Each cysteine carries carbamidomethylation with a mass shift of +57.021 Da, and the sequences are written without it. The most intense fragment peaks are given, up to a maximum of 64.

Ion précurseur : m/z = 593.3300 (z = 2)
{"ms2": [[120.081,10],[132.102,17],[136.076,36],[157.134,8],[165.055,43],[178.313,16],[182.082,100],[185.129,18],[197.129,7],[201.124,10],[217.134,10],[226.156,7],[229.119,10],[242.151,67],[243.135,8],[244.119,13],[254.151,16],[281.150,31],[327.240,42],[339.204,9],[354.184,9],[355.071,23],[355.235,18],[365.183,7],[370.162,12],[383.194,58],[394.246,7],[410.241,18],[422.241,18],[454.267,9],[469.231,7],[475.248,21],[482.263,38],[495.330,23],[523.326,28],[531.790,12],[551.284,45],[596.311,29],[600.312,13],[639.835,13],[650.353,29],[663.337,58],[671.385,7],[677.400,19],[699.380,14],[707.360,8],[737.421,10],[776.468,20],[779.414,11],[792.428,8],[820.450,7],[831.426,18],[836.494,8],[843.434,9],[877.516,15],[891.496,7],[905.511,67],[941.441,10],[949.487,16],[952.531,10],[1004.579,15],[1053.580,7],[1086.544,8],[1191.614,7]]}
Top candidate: LAGLPAPGVEVY (secure, 99%)
PTMs: none; Elemental formula: C56H88N12O16; Theoretical neutral mass: 1184.6441 Da; Mass error: +1.1 ppm; Matched intensity: 60%; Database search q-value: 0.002; Observed mass: 1184.645 Da; Order not shown by the fragments: L1-A2, P5-A6, P7-G8
Peak labels: 182.082 = y1 | 905.511 = b10 | 242.151 = b3 | 383.194 = int. PGVE | 663.337 = y6 | 551.284 = int. PAPGVE | 327.240 = a4 | 482.263 = int. PGVEV | 136.076 = imm(Y) | 281.150 = y2 | 523.326 = b6 | 495.330 = a6 | 776.468 = b9 | 677.400 = b8 | 355.235 = b4 | 185.129 = b2 | 831.426 = y8 | 422.241 = int. PAPGV | 254.151 = int. PGV | 877.516 = a10 | 1004.579 = b11 | 339.204 = int. AGLP | 157.134 = a2
Likely co-fragmented peptide: RHGVQELEIELQSQL [z=3] - 132.102 = y1 | 707.360 = b6 | 820.450 = b7 | 949.487 = b8 | 1191.614 = b10

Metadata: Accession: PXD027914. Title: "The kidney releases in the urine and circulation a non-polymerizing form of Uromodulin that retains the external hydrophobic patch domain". The sample derives from Homo sapiens. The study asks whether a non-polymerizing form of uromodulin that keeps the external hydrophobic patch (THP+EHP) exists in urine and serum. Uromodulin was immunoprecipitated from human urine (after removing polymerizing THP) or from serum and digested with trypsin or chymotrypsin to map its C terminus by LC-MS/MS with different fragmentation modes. Sample conditions: method: Orbitrap Fusion Lumos, chymotrypsin digest, EThcD. Enzyme used for proteolysis: chymotrypsin. Peptides were fragmented with HCD.